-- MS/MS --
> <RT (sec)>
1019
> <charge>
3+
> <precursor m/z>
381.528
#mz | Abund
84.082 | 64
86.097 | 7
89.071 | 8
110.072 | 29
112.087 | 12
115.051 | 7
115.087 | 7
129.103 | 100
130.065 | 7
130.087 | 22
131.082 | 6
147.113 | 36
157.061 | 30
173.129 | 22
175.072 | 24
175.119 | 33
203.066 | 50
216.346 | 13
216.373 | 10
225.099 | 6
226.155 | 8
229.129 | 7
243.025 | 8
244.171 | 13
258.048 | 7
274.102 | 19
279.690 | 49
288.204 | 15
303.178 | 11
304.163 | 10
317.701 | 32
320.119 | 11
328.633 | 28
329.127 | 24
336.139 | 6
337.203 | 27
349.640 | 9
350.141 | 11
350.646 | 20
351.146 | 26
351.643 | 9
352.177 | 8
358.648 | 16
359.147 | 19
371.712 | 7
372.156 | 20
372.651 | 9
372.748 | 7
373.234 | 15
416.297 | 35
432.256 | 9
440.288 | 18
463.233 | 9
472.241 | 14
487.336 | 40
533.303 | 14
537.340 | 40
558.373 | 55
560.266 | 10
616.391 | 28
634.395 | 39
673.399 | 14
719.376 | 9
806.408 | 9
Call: AQHSWTKER [highly likely, 90%]
Mods: none; Monoisotopic mass: 1141.5629 Da; Share of listed intensity explained: 16%; Backbone bonds with an ion: 7 of 8; Precursor neutral mass: 1141.562 Da; Stretches of unproven order: A1-Q2
Peaks accounted for: {"175.119": "y1", "304.163": "y2", "432.256": "y3", "533.303": "y4", "719.376": "y5", "806.408": "y6", "472.241": "y7²⁺", "463.233": "y7-H2O²⁺", "84.082": "immonium K-NH3", "110.072": "immonium H", "112.087": "immonium R-NH3"}

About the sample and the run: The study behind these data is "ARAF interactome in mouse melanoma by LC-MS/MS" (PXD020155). The sample derives from Mus musculus. Recorded for this sample: strain: NRAS-mutated mouse melanoma cells; material: cultured melanoma cells; medium: HAM F-12 with 10% fetal bovine serum; extract: anti-ARAF immunoprecipitation, on-bead tryptic digest. Peptides were generated by digestion with trypsin. Which instrument and fragmentation? Q Exactive HF-X and HCD.